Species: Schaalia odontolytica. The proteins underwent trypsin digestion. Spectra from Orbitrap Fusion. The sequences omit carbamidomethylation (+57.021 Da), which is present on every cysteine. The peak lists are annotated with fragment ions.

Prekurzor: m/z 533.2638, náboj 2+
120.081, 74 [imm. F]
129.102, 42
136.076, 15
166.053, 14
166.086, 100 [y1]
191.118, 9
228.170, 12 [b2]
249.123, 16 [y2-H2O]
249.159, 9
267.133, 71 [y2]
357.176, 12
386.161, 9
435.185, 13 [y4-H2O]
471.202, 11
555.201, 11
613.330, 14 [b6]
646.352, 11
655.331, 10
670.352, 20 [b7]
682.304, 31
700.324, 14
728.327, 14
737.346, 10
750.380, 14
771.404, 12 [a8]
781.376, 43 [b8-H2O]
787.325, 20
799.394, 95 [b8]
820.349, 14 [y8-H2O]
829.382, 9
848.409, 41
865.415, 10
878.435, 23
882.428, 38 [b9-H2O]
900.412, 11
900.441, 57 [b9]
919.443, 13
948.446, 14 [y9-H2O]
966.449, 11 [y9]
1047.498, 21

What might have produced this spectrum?
VKAENAGETF [firm]

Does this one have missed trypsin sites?
1 found, after K2.

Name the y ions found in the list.
y1, y2 and y9.

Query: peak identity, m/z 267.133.
m/z 267.133 = y2; the last 2 residues (TF), charge 1+.